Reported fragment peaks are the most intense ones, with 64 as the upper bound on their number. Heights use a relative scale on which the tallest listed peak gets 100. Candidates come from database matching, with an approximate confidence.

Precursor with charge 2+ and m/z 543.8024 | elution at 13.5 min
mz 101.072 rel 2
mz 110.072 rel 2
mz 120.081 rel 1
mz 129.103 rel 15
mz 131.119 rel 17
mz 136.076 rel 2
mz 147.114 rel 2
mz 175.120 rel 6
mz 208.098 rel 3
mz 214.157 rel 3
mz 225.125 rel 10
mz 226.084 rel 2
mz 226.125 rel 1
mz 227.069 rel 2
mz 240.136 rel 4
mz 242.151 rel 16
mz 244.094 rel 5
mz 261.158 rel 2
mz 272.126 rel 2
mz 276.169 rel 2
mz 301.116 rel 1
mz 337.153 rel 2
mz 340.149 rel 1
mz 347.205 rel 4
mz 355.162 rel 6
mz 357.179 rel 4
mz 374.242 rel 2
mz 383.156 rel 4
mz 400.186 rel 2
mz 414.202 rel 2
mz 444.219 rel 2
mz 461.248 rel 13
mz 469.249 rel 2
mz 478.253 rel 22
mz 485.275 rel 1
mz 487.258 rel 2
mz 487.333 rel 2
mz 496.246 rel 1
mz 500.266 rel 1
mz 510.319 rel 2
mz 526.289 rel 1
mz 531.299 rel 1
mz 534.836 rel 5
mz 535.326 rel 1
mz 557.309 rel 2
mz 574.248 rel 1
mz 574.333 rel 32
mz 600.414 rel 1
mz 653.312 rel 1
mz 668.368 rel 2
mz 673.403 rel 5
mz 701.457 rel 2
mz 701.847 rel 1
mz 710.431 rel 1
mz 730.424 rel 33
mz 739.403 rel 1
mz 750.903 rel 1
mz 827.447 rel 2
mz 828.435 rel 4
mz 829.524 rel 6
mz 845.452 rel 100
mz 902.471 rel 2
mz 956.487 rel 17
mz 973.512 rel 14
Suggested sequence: IQDGVLNATR
P(correct): 0.99
Other contenders: none in contention
Mods: none
Error: +6.7 ppm
Protein: Prephenate dehydratase (pheA, A0A8S0Y2P9)
Ions assigned: 101.072: Imm-Q, 175.120: y1, 214.157: a2, 225.125: b2-NH3, 242.151: b2, 244.094: internal-QD, 272.126: internal-DGV, 276.169: y2, 301.116: internal-QDG, 340.149: b3-NH3, 347.205: y3, 357.179: b3, 400.186: internal-QDGV, 414.202: b4, 444.219: y4-NH3, 461.248: y4, 478.253: y9-H2O++, 487.258: y9++, 496.246: b5-NH3, 557.309: y5-NH3, 574.333: y5, 673.403: y6, 730.424: y7, 827.447: y8-H2O, 845.452: y8, 956.487: y9-NH3, 973.512: y9

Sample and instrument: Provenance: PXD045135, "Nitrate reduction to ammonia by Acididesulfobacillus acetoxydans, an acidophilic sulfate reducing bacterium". The sample was sourced from Acididesulfobacillus acetoxydans. The sample: strain: DSM 29876; material: cells; medium: anoxic basal medium with glycerol and yeast extract; time: mid-exponential phase; treatment: sulfate as electron acceptor (20 mM sulfate). Proteins were cut into peptides with trypsin. Instrument: Orbitrap Exploris 480 (fragmentation by HCD).